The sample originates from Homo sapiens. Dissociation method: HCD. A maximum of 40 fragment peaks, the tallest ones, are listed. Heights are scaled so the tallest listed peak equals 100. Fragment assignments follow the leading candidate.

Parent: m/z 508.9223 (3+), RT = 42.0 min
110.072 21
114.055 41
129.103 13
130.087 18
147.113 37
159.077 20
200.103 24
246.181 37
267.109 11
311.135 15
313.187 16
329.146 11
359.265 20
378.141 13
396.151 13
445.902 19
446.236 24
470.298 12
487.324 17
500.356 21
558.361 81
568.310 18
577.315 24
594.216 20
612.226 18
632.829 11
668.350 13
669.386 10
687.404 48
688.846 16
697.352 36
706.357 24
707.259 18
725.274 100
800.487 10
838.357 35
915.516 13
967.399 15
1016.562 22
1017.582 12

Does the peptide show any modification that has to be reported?
Yes, the peptide has acetylation on the N-terminus.

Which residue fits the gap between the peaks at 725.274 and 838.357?
The two peaks differ by 113.083; this matches leucine or isoleucine (L/I), residue mass 113.084.

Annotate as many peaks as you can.
110.072 → immonium H
114.055 → b1
129.103 → y1-H2O
130.087 → y1-NH3
147.113 → y1
200.103 → internal AQ
246.181 → y2
267.109 → internal EH
311.135 → internal EAQ-H2O
313.187 → internal AQI
329.146 → internal EAQ
359.265 → y3
378.141 → internal EEH-H2O
396.151 → internal EEH
470.298 → y4-NH3
487.324 → y4
558.361 → y5
568.310 → y10-H2O^2
577.315 → y10^2
632.829 → y11-H2O^2
687.404 → y6
697.352 → y12-H2O^2
706.357 → y12^2
707.259 → b6-H2O
725.274 → b6
800.487 → y7
838.357 → b7
915.516 → y8
967.399 → b8
1016.562 → y9

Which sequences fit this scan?
- (ac)-AEEHTDLEAQIVK, probability 0.99